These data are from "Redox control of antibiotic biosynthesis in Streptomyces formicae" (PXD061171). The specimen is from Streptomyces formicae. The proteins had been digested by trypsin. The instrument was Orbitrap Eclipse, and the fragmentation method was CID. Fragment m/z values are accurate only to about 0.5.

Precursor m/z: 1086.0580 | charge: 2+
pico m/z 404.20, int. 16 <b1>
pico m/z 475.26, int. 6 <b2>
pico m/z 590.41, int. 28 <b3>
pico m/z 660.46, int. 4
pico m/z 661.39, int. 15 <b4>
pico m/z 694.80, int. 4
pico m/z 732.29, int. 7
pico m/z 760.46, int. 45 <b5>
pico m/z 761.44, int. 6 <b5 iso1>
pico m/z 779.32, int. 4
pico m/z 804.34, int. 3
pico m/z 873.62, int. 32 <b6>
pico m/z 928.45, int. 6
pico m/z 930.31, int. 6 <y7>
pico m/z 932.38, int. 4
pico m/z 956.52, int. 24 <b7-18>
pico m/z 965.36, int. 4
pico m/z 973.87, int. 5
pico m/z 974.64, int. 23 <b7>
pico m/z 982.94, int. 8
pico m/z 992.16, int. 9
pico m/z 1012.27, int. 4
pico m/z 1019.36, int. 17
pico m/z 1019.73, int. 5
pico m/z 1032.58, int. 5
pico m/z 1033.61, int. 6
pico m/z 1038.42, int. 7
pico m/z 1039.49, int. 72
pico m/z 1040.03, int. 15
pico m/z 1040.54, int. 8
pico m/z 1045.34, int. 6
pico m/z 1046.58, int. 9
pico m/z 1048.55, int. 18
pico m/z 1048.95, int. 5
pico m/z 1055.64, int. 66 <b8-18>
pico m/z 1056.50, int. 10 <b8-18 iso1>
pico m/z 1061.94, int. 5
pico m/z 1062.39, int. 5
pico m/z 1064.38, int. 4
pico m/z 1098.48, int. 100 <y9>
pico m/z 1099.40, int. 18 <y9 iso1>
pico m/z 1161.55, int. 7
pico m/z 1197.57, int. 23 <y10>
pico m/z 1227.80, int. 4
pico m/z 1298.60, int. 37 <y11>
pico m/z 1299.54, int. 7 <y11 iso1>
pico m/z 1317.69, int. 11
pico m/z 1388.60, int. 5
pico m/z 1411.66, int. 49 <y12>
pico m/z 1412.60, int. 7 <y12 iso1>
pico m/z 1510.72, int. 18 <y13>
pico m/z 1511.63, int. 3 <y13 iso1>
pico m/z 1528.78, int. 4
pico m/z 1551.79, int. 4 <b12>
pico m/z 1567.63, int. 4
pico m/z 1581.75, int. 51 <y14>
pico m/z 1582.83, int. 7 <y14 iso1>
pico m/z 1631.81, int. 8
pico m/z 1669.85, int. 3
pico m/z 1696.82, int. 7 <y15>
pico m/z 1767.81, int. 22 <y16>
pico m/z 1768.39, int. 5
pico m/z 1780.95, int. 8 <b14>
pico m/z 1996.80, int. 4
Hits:
- [TMTpro]-VADAVITVPAYFNDSER 90%
Chemical formula: C91[13C]7H152N22[15N]2O31 | Calculated mass: 2170.1231 Da | Error: -10.0 ppm | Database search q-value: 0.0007 | Organism: Streptomyces formicae | Observed mass: 2170.101 Da